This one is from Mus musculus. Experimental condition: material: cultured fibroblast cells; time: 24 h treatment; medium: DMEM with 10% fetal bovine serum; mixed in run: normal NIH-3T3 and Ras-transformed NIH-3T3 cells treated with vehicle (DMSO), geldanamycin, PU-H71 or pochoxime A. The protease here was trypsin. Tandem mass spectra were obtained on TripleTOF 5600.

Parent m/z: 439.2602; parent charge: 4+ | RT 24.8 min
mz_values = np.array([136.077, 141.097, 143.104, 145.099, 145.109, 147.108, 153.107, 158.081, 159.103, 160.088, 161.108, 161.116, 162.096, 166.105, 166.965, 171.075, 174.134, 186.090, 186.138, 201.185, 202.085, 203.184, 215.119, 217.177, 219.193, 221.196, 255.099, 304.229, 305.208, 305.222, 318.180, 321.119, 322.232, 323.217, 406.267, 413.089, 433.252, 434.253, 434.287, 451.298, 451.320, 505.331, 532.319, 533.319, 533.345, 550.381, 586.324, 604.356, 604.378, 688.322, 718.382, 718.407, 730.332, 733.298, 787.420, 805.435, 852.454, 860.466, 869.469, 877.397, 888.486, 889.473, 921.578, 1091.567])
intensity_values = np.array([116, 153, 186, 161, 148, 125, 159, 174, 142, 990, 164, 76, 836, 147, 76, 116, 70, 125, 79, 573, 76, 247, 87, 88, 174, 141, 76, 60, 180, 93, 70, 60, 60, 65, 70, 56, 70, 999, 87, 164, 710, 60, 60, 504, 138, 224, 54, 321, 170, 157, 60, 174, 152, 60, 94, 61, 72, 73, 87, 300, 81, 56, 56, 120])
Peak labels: b1 (434.253); y1 (451.320); b2 (533.319); b3 (604.356); y2 (550.381); b4 (718.407); b8 (1091.567); b5-H2O (787.420); y1-NH3 (434.287); b6-H2O (888.486); a1 (406.267); b5 (805.435); a2 (505.331); b6-NH3 (889.473)
Leading candidate: [iTRAQ8plex]-EVANSTANLVK[iTRAQ8plex] (prob. 99%)
Mods: an iTRAQ 8-plex tag on the N-terminus and an iTRAQ 8-plex tag on K11
Monoisotopic mass: 1753.0195 Da
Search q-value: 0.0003
Order taken from the database: T6-N8